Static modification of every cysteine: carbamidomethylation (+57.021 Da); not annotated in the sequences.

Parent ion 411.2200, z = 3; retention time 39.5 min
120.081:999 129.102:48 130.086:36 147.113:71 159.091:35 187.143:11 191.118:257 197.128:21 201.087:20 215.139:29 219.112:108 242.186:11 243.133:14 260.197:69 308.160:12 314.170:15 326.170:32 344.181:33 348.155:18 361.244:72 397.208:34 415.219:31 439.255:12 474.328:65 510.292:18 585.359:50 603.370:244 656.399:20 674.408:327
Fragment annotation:
147.113 y1
243.133 b2
129.102 y1-H2O
130.086 y1-NH3
215.139 a2
159.091 Imm-W
Likeliest peptide: ELWLYHTAAK
Estimated confidence: tentative, 60%
Other candidates: KSPDSDVAATLK [doubtful, 5%]
More than one peptide fits the precursor and some of the fragments.
Another precursor seems to contribute: FAELTLK [z=2] - b2 219.112, y2 260.197, b3 348.155, y3 361.244, y4 474.328, y5 603.370, y6 674.408

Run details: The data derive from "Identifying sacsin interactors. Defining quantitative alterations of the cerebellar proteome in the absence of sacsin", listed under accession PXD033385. Species listed for the study: Homo sapiens and Mus musculus. Experimental condition: strain: C57BL/6; material: cerebellum; genotype: Sacs knockout; extract: whole tissue lysate (8 M urea); method: Orbitrap Exploris 480. Digestion enzyme: trypsin. Fragmentation by HCD.